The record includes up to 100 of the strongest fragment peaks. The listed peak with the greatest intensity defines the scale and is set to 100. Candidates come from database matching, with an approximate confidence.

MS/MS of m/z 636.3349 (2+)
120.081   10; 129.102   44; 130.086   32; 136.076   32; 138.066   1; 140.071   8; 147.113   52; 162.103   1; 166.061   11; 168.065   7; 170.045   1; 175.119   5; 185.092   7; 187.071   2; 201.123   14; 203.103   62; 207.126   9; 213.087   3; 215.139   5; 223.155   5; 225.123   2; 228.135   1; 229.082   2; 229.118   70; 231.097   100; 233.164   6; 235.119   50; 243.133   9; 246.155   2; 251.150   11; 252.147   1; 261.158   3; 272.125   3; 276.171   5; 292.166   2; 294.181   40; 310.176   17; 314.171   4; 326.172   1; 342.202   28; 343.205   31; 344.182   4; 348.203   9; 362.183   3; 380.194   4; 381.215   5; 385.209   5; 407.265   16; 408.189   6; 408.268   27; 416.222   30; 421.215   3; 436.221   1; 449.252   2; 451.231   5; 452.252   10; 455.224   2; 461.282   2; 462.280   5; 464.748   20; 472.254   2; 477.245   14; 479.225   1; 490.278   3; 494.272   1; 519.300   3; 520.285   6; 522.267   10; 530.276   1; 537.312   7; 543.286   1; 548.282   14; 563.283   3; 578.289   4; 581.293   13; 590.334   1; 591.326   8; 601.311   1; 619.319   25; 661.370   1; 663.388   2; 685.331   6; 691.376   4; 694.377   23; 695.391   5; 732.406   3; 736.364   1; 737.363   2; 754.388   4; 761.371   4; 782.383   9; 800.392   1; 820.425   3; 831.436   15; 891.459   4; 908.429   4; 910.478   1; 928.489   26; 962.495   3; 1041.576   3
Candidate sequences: {"TELPHLEAAYK": "99%"}
Calculated mass: 1270.6558 Da
Error: -0.4 ppm
Intensity explained: 63%
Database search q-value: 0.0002
Fragment annotation: b2 231.097, a2 203.103, y1 147.113, int PH 235.119, y1-H2O 129.102, immonium Y 136.076, y1-NH3 130.086, y7++ 416.222, y8 928.489, int PHLEAA 619.319, y6 694.377, y8++ 464.748, y2 310.176, y7 831.436, int PHLEA 548.282, int ELPH 477.245, y5 581.293, int HL 251.150, y4 452.252, int PH-CO 207.126, int LPH 348.203, int EL 243.133, y3 381.215, int HLEA 451.231, int EL-CO 215.139, int HL-CO 223.155, int LEAA 385.209, b5 578.289, b8 891.459, b3 344.182, int HLE 380.194, int LEA 314.171, b6 691.376, b2-H2O 213.087, int EAA 272.125, int HLE-H2O 362.183, b7 820.425, y9 1041.576, b9 962.495, b10++ 563.283, y2-H2O 292.166, int EL-H2O 225.123, b3-H2O 326.172, y8-H2O 910.478

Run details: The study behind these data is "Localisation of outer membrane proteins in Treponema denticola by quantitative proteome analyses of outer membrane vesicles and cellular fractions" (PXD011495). The material is from Treponema denticola ATCC 35405. Proteins were proteolysed with trypsin. The instrument in this experiment was Q Exactive.